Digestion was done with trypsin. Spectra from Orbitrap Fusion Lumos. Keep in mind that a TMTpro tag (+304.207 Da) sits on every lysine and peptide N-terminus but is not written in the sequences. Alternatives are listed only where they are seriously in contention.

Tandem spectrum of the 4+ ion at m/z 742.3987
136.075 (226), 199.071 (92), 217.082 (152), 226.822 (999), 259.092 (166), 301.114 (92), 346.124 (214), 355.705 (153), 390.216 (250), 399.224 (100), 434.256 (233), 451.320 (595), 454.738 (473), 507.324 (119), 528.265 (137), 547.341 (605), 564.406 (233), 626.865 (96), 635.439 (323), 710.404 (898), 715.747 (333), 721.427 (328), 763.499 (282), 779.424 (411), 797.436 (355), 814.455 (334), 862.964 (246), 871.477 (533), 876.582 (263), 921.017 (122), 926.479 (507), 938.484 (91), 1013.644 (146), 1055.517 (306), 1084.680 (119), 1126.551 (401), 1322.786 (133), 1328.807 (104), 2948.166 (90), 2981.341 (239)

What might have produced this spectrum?
ELYSEEAVNGETQQAHLQAIK (prob. 0.99)

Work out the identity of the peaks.
- y1, 451.320
- y2, 564.406
- y3, 635.439
- y4, 763.499
- y5, 876.582
- y6, 1013.644
- y6++, 507.324
- y7, 1084.680
- y10++, 721.427
- y12++, 814.455
- y13++, 871.477
- y14++, 921.017
- b1, 434.256
- b2, 547.341
- b3, 710.404
- b4, 797.436
- b5, 926.479
- b6, 1055.517
- b7, 1126.551
- y13-NH3++, 862.964
- b4-H2O, 779.424
- int(SE-H2O), 199.071
- int(SE), 217.082
- int(EE), 259.092
- int(NGE), 301.114
- int(SEE), 346.124
- Y immonium, 136.075

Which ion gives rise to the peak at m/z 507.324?
m/z 507.324 represents y6++, namely the last 6 residues (HLQAIK), charge 2+.

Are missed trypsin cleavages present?
Missed sites: 0.

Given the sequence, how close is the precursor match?
Expected m/z 742.3983; deviation +0.5 ppm.